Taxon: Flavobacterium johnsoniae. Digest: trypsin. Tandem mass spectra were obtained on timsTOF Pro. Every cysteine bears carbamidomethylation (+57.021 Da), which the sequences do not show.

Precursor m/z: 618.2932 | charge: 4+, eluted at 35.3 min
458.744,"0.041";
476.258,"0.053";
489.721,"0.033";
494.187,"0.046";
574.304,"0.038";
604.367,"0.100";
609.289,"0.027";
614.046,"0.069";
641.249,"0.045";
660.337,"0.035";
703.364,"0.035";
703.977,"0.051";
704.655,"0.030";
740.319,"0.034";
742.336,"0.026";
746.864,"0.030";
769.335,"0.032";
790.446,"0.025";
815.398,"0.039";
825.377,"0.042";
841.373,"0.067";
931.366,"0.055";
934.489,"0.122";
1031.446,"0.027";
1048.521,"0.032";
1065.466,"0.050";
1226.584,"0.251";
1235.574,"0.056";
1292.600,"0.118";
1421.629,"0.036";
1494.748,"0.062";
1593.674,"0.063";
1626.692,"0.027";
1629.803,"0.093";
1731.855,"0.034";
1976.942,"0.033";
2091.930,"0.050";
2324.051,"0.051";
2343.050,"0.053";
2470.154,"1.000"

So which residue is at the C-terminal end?
Lysine, symbol K.

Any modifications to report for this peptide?
Yes, report cyclisation to pyroglutamate on the N-terminus.

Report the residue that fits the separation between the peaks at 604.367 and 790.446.
The distance between the peaks is 186.079, which fits the residue mass of tryptophan (W), 186.079.

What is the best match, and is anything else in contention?
[Gln->pyro-Glu]-QMGGHFVTHSLNEDGSWKDLTK
Chance of being right: 0.99
Close rivals: none

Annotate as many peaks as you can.
604.367 is y(5), 790.446 is y(6) +W, 934.489 is y(8) +GS, 703.364 is y(12)++, 746.864 is y(13)++ +S, 1629.803 is y(14) +H, 815.398 is y(14)++, 1976.942 is y(17) +FVT, 494.187 is b(5), 641.249 is b(6) +F, 740.319 is b(7) +V, 841.373 is b(8) +T, 489.721 is b(9)++ +H, 1065.466 is b(10) +S, 1292.600 is b(12) +LN, 1421.629 is b(13) +E, 1593.674 is b(15) +DG, 703.977 is b(19)+++, 2324.051 is b(21) +LT, 458.744 is y(8)-H2O++, 1048.521 is y(18)-H2O++, 2091.930 is b(19)-H2O, 614.046 is p-NH3++++, 1235.574 is p++, 2470.154 is p

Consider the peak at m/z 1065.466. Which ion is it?
m/z 1065.466, ion b(10), the first 10 residues (QMGGHFVTHS), charge 1+.

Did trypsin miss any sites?
1, namely after K18.

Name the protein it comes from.
3-methyl-2-oxobutanoate dehydrogenase (2-methylpropanoyl-transferring) (BKM63_21700, A0A1J7BMX7), residues 112 to 133 (not unique: other genes encoding it, 1).